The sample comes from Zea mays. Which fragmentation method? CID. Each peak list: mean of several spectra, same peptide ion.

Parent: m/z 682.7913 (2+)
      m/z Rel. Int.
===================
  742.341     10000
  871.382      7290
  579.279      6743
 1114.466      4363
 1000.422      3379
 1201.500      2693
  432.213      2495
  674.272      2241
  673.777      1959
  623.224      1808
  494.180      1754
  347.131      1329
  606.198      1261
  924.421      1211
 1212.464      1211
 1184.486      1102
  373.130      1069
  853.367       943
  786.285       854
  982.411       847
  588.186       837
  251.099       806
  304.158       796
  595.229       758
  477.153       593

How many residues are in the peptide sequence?
A total of 10 residues.

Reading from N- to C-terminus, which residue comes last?
R = arginine.

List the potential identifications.
YSNEEYFQER (prob. 99%)

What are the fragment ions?
251.10 -> b2; 304.16 -> y2; 347.13 -> b3-H2O; 373.13 -> internal NEE; 432.21 -> y3; 477.15 -> b4-NH3; 494.18 -> b4; 579.28 -> y4; 595.23 -> a5; 606.20 -> b5-NH3; 623.22 -> b5; 673.78 -> p-H2O²⁺; 674.27 -> p-NH3²⁺; 742.34 -> y5; 786.29 -> b6; 853.37 -> y6-H2O; 871.38 -> y6; 982.41 -> y7-H2O; 1000.42 -> y7; 1114.47 -> y8; 1201.50 -> y9

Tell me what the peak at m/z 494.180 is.
The peak at m/z 494.180 comes from b4, that is, the first 4 residues (YSNE), charge 1+.

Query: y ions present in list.
y2, y3, y4, y5, y6, y7, y8 and y9.